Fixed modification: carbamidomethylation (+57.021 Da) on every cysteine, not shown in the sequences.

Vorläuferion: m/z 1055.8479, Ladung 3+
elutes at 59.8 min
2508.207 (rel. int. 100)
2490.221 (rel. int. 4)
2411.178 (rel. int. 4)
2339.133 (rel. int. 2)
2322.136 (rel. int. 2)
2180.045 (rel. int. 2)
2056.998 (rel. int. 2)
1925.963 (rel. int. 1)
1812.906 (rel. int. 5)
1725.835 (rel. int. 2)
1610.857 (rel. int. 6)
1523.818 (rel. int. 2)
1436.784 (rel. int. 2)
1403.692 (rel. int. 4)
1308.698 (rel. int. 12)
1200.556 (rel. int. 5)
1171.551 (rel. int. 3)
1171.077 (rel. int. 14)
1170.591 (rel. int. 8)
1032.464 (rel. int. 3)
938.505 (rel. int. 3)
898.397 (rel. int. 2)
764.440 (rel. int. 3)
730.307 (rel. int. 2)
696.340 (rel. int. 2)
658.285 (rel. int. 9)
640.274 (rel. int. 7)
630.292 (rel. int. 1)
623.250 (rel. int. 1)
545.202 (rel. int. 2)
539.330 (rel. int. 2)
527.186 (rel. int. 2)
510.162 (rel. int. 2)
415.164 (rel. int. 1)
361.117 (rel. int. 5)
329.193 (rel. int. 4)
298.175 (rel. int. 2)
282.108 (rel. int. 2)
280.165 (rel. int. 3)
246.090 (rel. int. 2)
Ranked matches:
1. MNDPSIPAPGEMISDSSKPSSVSSPQPIPGR | 0.99
Mods: none; Molecular formula: C133H217N37O48S2; Share of listed intensity explained: 35%; Precursor neutral mass: 3164.522 Da; Order not fixed by the main ion series: M1-N2, P4-S5, A8-I13, S14-D15, P19-V22, P25-Q26, P27-I28, P29-R31
Identified fragments:
* 329.193 = y3
* 539.330 = y5
* 764.440 = y7
* 938.505 = y9
* 1308.698 = y13
* 1436.784 = y14
* 1523.818 = y15
* 1610.857 = y16
* 1812.906 = y18
* 2411.178 = y24
* 246.090 = b2
* 361.117 = b3
* 545.202 = b5
* 658.285 = b6
* 2322.136 = y23-H2O
* 2490.221 = y25-H2O
* 527.186 = b5-H2O
* 640.274 = b6-H2O
* 630.292 = a6
* 280.165 = int PSI-H2O
* 298.175 = int PSI
* 415.164 = int PGEM

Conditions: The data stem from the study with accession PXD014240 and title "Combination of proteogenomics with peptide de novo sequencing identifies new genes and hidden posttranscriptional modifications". The sample is from Sordaria macrospora. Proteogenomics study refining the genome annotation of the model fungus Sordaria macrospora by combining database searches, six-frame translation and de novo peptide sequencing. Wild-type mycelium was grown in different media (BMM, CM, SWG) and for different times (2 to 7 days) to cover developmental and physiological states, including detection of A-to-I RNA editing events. Sample conditions: strain: R19027 (wild type); genotype: wild type; genome: PRJNA391581; material: mycelium; time: 7 days; medium: BMM liquid medium; method: trypsin digestion, pH 8. Digest: trypsin.